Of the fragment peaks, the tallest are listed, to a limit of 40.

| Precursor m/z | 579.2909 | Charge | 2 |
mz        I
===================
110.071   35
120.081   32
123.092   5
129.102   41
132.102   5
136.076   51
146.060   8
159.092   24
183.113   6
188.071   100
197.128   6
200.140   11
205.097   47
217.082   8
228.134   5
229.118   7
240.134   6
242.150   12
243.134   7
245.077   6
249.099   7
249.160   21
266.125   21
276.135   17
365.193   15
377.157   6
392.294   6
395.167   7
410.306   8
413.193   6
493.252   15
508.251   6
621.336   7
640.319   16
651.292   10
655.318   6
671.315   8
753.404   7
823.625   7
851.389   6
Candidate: VQHQFLEAW
Estimated confidence: 99%
Mods: none | Bond coverage: 7 of 8 | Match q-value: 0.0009 | Source protein: von Willebrand factor (VWF, P04275) | Neutral mass: 1156.567 Da
Peak labels:
  110.071 immonium H
  120.081 immonium F
  159.092 immonium W
  200.140 a2
  205.097 y1
  228.134 b2
  276.135 y2
  365.193 b3
  413.193 internal HQF
  493.252 b4
  640.319 b5
  753.404 b6

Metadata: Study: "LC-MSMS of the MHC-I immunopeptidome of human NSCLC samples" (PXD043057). Species: Homo sapiens. Enzyme: none (no digestion step). Spectra from orbitrap.